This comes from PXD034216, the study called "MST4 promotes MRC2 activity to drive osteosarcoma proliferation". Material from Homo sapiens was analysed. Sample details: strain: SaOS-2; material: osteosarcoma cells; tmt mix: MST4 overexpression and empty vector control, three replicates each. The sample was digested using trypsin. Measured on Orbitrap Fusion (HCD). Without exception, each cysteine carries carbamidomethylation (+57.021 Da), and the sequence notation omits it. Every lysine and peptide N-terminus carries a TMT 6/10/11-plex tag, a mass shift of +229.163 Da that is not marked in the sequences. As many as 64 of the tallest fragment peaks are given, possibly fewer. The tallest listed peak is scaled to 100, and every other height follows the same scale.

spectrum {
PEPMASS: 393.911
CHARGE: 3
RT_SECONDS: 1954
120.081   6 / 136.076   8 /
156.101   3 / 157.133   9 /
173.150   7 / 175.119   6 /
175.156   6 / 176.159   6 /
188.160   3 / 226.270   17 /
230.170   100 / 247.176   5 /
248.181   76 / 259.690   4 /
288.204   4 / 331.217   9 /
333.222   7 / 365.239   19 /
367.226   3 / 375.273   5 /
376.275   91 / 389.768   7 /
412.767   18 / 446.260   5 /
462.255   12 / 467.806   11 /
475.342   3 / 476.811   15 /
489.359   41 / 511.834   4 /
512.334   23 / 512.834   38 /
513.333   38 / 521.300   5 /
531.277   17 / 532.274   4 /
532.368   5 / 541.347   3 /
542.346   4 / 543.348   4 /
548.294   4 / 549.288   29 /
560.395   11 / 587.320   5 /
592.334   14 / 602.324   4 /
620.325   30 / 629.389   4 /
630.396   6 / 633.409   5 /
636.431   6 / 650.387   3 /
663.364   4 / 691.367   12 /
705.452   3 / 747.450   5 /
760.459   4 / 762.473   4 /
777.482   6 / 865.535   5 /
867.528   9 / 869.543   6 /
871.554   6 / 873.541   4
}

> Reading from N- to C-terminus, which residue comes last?
Lysine, K.

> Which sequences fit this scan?
TMSAALK (confident)

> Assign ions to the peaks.
230.170 -> cleaved tag, 376.275 -> y1, 489.359 -> y2, 620.325 -> b4, 549.288 -> b3, 531.277 -> b3-H2O, 592.334 -> a4, 691.367 -> b5, 462.255 -> b2, 560.395 -> y3, 331.217 -> b1, 521.300 -> a3, 663.364 -> a5

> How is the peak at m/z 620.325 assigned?
Peak at m/z 620.325, assigned b4: the first 4 residues (TMSA), charge 1+.

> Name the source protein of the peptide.
Lipoamide acyltransferase component of branched-chain alpha-keto acid dehydrogenase complex, mitochondrial (DBT, P11182), residues 266 to 272.